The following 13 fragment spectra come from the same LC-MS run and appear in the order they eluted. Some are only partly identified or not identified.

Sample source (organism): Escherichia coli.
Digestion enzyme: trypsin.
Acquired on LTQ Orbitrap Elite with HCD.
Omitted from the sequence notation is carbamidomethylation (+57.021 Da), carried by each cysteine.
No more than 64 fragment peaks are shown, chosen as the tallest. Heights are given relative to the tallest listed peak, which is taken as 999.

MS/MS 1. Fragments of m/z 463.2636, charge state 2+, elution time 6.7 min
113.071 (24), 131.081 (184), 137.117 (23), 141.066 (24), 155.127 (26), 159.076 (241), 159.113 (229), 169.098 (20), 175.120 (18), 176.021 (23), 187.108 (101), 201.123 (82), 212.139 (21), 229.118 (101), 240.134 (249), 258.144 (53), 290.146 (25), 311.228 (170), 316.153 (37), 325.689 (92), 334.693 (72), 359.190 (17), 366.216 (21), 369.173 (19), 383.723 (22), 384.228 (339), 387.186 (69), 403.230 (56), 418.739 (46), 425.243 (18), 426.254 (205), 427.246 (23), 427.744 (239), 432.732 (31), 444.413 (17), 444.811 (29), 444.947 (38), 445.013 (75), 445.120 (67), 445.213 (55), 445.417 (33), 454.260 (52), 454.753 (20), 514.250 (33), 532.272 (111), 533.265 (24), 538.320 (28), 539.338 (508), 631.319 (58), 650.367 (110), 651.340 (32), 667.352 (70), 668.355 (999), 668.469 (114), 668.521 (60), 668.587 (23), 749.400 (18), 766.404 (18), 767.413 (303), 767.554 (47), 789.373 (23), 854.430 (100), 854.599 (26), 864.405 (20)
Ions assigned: 131.081 = a2, 137.117 = y1-H2O, 141.066 = b2-H2O, 155.127 = y1, 159.076 = b2, 201.123 = int(TV), 240.134 = b3-H2O, 258.144 = b3, 325.689 = y7-H2O 2+, 334.693 = y7 2+, 369.173 = b4-NH3, 384.228 = y8 2+, 454.260 = parent-H2O 2+, 454.753 = parent-NH3 2+, 650.367 = y7-H2O
Best match: GTVQGGGLTK(+8.01) 0.50

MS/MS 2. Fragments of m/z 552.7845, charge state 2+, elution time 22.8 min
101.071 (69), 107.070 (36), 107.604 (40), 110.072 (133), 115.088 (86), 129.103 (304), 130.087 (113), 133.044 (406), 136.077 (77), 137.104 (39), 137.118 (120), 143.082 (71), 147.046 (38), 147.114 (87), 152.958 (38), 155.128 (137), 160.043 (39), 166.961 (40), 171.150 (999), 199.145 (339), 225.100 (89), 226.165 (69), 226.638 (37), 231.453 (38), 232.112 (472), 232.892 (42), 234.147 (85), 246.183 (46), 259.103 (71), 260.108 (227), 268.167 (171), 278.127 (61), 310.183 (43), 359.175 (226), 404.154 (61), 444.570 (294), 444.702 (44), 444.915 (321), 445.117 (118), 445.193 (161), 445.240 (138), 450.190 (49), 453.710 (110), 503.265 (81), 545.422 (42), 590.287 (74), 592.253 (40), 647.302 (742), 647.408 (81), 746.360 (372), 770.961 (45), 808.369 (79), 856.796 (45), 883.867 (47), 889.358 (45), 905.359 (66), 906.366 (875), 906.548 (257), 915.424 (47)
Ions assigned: 133.044 = immonium C(cam), 136.077 = immonium Y, 137.118 = y1-H2O, 155.128 = y1, 171.150 = a2, 199.145 = b2, 226.165 = y2, 259.103 = int(GSN), 359.175 = b3, 404.154 = int(CVGS), 444.702 = y8-H2O 2+, 445.193 = y8-NH3 2+, 453.710 = y8 2+, 503.265 = y4, 590.287 = y5, 647.302 = y6, 746.360 = y7, 889.358 = y8-NH3
Best match: VVCVGSNYAK(+8.01) 0.99

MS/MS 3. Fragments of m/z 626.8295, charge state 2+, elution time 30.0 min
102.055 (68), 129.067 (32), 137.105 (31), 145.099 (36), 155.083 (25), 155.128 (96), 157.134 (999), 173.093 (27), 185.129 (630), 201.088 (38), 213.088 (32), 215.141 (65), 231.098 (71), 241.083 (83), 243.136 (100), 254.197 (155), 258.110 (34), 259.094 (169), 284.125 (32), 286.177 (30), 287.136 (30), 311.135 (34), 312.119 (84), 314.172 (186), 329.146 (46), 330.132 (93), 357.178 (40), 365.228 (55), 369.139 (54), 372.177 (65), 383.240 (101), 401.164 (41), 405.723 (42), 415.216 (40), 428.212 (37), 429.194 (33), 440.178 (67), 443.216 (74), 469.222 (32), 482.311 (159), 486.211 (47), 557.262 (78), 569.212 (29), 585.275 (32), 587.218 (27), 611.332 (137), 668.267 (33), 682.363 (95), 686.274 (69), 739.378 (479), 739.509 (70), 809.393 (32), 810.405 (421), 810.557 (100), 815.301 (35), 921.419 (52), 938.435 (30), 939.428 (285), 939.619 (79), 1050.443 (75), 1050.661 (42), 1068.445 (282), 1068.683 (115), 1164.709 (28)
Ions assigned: 102.055 = immonium E, 129.067 = int(AG), 155.128 = y1, 157.134 = a2, 173.093 = int(EA-CO), 185.129 = b2, 201.088 = int(EA), 215.141 = int(LE-CO), 231.098 = int(EE-CO), 241.083 = int(EE-H2O), 243.136 = int(LE), 254.197 = y2, 258.110 = int(EAG), 259.094 = int(EE), 286.177 = a3, 312.119 = int(EEA-H2O), 314.172 = b3, 329.146 = int(EAGA), 330.132 = int(EEA), 357.178 = int(GAEV), 365.228 = y3-H2O, 372.177 = int(LEE), 383.240 = y3, 405.723 = y8 2+, 415.216 = a4, 429.194 = int(AEVE), 443.216 = b4, 482.311 = y4
Best match: ALEEAGAEVEVK(+8.01) 0.99

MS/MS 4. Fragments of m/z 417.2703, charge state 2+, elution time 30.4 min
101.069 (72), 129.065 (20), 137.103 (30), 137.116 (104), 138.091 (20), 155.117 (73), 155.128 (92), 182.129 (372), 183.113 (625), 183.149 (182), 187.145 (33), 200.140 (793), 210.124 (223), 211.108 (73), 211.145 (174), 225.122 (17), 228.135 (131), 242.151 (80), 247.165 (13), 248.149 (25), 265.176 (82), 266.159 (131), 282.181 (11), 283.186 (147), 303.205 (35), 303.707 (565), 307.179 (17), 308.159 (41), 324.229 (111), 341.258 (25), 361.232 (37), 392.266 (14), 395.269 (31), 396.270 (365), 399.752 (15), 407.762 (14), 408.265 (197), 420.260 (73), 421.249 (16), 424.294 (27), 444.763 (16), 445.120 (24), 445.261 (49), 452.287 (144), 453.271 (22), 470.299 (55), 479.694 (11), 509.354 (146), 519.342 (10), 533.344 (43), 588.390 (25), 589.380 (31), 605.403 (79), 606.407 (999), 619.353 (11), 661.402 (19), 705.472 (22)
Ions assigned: 101.069 = a1, 137.116 = y1-H2O, 155.128 = y1, 183.149 = int(PI-CO), 200.140 = a2, 210.124 = b2-H2O, 211.108 = b2-NH3, 211.145 = int(PI), 228.135 = b2, 242.151 = int(LQ), 265.176 = y2-H2O, 266.159 = y2-NH3, 283.186 = y2, 303.707 = y5 2+, 307.179 = b3-H2O, 308.159 = b3-NH3, 324.229 = int(PIL), 396.270 = y3, 408.265 = parent-H2O 2+, 420.260 = b4-H2O, 421.249 = b4-NH3, 452.287 = int(PILQ), 509.354 = y4, 533.344 = b5-H2O, 589.380 = y5-NH3, 606.407 = y5, 661.402 = b6-H2O, 705.472 = y6
Best match: QVPILQK(+8.01) 0.99

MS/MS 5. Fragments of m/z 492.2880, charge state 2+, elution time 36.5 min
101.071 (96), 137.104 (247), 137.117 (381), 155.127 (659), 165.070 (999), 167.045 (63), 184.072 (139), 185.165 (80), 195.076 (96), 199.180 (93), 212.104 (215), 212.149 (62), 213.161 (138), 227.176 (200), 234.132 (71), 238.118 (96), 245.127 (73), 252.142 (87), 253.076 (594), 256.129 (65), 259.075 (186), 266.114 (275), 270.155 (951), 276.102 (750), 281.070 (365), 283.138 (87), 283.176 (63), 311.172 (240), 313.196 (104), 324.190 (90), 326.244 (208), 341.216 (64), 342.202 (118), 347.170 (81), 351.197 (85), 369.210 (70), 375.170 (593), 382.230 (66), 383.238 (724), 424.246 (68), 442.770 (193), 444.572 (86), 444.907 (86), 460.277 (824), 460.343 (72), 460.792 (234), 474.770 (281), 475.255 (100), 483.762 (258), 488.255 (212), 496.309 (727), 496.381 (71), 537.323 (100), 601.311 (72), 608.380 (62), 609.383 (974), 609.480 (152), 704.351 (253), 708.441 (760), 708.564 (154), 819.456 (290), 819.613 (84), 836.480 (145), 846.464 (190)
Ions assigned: 101.071 = immonium Q, 137.117 = y1-H2O, 155.127 = y1, 212.104 = b2-CH4SO, 252.142 = y2-H2O, 259.075 = b2-NH3, 270.155 = y2, 276.102 = b2, 311.172 = b3-CH4SO, 326.244 = int(VIL), 341.216 = int(QVI), 342.202 = int(LLD), 375.170 = b3, 383.238 = y3, 488.255 = b4
Best match: M(+15.99)QVILLDK(+8.01) 0.99

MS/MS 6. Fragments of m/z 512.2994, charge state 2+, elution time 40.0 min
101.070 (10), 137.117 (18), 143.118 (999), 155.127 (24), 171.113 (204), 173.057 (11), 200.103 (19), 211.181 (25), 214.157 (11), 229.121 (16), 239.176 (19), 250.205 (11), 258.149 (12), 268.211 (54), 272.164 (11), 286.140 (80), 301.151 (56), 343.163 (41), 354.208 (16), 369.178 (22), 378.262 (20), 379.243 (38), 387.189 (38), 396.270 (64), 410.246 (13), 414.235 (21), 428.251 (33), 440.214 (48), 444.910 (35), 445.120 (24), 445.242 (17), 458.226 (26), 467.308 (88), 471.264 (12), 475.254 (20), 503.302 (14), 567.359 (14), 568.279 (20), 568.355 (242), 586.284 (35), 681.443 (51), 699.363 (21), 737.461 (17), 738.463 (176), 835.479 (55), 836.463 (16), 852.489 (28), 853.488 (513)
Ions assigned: 101.070 = immonium Q, 137.117 = y1-H2O, 143.118 = a2, 155.127 = y1, 171.113 = b2, 173.057 = int(DG), 200.103 = int(AQ), 229.121 = int(ID), 250.205 = y2-H2O, 258.149 = a3, 268.211 = y2, 272.164 = int(GLT), 286.140 = b3, 301.151 = int(TAQ), 343.163 = b4, 378.262 = y3-H2O, 379.243 = y3-NH3, 387.189 = int(DGLT), 396.270 = y3, 414.235 = int(LTAQ), 467.308 = y4, 568.355 = y5, 681.443 = y6, 738.463 = y7, 835.479 = y8-H2O, 836.463 = y8-NH3, 853.488 = y8
Best match: GIDGLTAQLK(+8.01) 0.99

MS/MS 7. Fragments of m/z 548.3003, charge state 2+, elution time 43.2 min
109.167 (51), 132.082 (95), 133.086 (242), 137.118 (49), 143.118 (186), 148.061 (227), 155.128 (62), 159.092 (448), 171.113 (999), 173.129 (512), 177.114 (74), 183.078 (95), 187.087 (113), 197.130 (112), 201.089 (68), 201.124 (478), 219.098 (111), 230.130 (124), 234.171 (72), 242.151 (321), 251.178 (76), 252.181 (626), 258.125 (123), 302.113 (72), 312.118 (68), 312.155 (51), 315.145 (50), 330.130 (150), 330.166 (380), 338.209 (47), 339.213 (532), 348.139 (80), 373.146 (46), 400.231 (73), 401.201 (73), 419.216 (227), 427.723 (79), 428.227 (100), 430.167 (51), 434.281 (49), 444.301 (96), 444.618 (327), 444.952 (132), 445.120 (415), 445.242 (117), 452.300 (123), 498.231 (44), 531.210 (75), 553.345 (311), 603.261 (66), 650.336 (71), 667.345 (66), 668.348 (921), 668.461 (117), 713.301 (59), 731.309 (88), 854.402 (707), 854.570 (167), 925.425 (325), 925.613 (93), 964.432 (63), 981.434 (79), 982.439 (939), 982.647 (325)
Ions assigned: 137.118 = y1-H2O, 143.118 = a2, 155.128 = y1, 159.092 = immonium W, 171.113 = b2, 234.171 = y2-H2O, 242.151 = b3, 252.181 = y2, 312.155 = int(DTL-H2O), 315.145 = int(GAW), 330.166 = int(DTL), 339.213 = y3, 373.146 = int(AWD), 400.231 = a4, 419.216 = y7-NH3 2+, 428.227 = b4, 430.167 = int(GAWD), 434.281 = y4-H2O, 452.300 = y4, 553.345 = y5
Best match: LGAWDTLSPK(+8.01) 0.99

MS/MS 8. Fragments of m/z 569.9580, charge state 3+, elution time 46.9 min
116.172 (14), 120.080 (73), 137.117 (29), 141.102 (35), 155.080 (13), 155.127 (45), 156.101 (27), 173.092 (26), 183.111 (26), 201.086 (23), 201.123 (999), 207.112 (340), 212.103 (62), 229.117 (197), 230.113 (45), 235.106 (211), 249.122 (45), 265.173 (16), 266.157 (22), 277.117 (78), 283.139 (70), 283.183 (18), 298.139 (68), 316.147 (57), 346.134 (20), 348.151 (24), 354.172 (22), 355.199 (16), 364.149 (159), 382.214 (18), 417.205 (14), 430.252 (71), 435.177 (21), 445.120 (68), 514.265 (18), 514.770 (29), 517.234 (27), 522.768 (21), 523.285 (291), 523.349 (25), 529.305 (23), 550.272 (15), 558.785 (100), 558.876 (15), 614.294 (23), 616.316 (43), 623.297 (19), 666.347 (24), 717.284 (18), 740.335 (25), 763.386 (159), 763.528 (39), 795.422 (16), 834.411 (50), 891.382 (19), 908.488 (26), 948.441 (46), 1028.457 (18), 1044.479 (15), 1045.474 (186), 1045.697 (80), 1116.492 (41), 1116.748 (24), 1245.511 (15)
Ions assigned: 120.080 = immonium F, 137.117 = y1-H2O, 155.127 = y1, 173.092 = int(EA-CO), 201.086 = int(EA), 201.123 = a2, 207.112 = y3-NH3 2+, 212.103 = int(PN), 229.117 = b2, 235.106 = int(SF), 249.122 = int(FE-CO), 265.173 = y2-H2O, 266.157 = y2-NH3, 277.117 = int(FE), 283.139 = int(APN), 283.183 = y2, 298.139 = b3-H2O, 316.147 = b3, 346.134 = int(SFE-H2O), 348.151 = int(FEA), 354.172 = int(APNA), 364.149 = int(SFE), 382.214 = y6 2+, 430.252 = y3, 514.770 = y9-NH3 2+, 523.285 = y9 2+, 529.305 = y4, 616.316 = int(PNAPHV)
Best match: DISFEAPNAPHVFQK(+8.01) 0.99

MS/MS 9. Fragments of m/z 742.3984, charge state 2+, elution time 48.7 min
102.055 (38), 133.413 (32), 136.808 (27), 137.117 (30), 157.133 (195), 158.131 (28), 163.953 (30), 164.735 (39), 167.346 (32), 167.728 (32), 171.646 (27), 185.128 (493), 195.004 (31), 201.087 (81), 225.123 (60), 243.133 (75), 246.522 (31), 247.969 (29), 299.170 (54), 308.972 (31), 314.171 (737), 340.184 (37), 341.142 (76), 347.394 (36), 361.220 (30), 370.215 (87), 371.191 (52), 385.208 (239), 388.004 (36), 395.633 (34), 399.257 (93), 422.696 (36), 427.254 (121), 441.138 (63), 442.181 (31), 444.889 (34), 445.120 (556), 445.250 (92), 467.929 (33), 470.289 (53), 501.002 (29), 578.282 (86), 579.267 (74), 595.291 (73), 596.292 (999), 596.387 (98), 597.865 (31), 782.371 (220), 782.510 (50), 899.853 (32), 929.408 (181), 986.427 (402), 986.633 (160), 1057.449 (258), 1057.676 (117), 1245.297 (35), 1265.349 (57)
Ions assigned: 102.055 = immonium E, 137.117 = y1-H2O, 157.133 = a2, 185.128 = b2, 201.087 = int(AE), 225.123 = int(EL-H2O), 243.133 = int(EL), 314.171 = b3, 341.142 = int(PEN), 370.215 = y3, 371.191 = int(ELAG), 385.208 = int(AELA), 399.257 = a4, 427.254 = b4
Best match: IAELAGFSVPENTK(+8.01) 0.75

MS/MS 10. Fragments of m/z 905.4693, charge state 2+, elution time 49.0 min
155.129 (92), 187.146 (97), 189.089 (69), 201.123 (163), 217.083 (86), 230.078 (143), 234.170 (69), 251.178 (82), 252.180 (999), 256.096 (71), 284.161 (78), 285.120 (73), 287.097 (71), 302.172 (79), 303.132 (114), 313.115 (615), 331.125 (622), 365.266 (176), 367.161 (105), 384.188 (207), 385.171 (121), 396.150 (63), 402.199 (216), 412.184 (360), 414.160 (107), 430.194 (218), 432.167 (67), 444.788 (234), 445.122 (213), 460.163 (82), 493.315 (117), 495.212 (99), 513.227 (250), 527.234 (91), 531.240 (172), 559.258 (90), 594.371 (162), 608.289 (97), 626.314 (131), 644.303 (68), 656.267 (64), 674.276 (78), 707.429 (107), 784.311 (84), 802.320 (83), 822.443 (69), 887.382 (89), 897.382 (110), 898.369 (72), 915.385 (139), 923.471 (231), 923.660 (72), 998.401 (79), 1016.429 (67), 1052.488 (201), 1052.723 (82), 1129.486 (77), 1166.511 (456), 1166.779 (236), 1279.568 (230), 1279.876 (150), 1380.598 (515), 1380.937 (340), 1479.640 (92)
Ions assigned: 155.129 = y1, 189.089 = int(DT-CO), 201.123 = int(TV), 217.083 = int(DT), 230.078 = b3, 234.170 = y2-H2O, 252.180 = y2, 284.161 = int(TVT-H2O), 302.172 = int(TVT), 303.132 = a4, 313.115 = b4-H2O, 331.125 = b4, 365.266 = y3, 402.199 = a5, 412.184 = b5-H2O, 430.194 = b5, 460.163 = int(NETD), 493.315 = y4, 513.227 = b6-H2O, 531.240 = b6, 594.371 = y5, 626.314 = b7-H2O
Best match: GGDTVTLNETDLTQIPK(+8.01) 0.99

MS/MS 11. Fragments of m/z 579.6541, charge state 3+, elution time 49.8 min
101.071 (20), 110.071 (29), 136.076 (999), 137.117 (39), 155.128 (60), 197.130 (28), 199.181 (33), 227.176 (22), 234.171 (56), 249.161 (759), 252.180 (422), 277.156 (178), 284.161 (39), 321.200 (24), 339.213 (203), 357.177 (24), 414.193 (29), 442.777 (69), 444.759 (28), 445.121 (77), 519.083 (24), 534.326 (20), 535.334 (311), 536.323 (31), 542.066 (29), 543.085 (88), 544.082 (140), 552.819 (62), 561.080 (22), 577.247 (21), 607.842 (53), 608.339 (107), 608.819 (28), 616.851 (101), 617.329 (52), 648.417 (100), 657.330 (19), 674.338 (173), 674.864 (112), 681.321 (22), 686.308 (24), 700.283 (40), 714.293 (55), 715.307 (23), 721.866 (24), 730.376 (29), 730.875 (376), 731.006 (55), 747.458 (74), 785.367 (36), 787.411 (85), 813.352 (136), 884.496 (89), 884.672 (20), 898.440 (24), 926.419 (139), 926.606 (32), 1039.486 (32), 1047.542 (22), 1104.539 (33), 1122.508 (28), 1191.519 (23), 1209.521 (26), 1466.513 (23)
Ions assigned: 101.071 = immonium Q, 110.071 = immonium H, 136.076 = immonium Y, 137.117 = y1-H2O, 155.128 = y1, 197.130 = int(PV), 199.181 = int(LL-CO), 227.176 = int(LL), 234.171 = y2-H2O, 249.161 = a2, 252.180 = y2, 277.156 = b2, 284.161 = int(PVS), 321.200 = y3-H2O, 339.213 = y3, 357.177 = int(LDQ), 414.193 = int(LDQG), 442.777 = y8 2+, 535.334 = y5, 552.819 = y10 2+, 607.842 = y11-H2O 2+, 608.339 = y11-NH3 2+, 616.851 = y11 2+, 648.417 = y6
Best match: YLLDQGYHVIPVSPK(+8.01) 0.99

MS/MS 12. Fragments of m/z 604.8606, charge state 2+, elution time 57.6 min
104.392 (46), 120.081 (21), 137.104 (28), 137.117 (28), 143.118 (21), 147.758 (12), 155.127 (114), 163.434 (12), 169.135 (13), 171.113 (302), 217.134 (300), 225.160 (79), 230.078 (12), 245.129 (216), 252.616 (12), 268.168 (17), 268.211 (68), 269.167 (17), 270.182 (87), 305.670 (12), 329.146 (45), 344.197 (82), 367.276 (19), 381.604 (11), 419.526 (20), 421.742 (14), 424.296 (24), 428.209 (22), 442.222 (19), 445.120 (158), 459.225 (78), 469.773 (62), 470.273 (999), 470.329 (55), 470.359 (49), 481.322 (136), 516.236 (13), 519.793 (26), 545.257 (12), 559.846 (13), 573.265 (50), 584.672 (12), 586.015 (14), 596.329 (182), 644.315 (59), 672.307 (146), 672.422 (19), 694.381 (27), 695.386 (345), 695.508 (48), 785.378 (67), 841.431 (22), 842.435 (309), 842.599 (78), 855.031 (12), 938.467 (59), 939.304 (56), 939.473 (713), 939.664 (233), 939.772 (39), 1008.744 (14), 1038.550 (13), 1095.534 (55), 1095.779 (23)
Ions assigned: 120.081 = immonium F, 137.117 = y1-H2O, 143.118 = a2, 155.127 = y1, 171.113 = b2, 230.078 = int(DGG), 268.211 = y2, 270.182 = b3, 329.146 = int(VDGG), 344.197 = int(VPF), 367.276 = y3, 421.742 = y8 2+, 424.296 = y4, 459.225 = int(PFVD), 470.273 = y9 2+, 481.322 = y5, 516.236 = int(PFVDG), 519.793 = y10 2+, 573.265 = int(PFVDGG), 596.329 = y6, 842.435 = b9
Best match: IGVPFVDGGVIK(+8.01) 0.99

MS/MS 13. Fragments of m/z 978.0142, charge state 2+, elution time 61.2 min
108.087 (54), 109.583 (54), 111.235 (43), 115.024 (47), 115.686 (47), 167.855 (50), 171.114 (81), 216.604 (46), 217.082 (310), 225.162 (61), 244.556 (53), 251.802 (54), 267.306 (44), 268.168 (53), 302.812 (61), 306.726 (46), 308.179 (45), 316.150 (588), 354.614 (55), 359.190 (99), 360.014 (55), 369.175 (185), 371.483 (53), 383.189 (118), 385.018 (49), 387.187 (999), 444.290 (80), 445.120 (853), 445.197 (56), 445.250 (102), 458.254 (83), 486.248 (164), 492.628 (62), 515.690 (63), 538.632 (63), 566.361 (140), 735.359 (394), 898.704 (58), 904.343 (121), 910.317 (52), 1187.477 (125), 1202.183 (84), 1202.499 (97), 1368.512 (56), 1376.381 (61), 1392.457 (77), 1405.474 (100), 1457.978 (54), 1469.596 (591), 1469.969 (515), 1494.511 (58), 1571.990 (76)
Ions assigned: 217.082 = b2, 268.168 = int(AVP), 316.150 = b3, 359.190 = a4, 369.175 = b4-H2O, 383.189 = int(PGID), 387.187 = b4, 458.254 = a5, 486.248 = b5
Best match: SEVAVPGIDASTFDGIIQK(+8.01) 0.90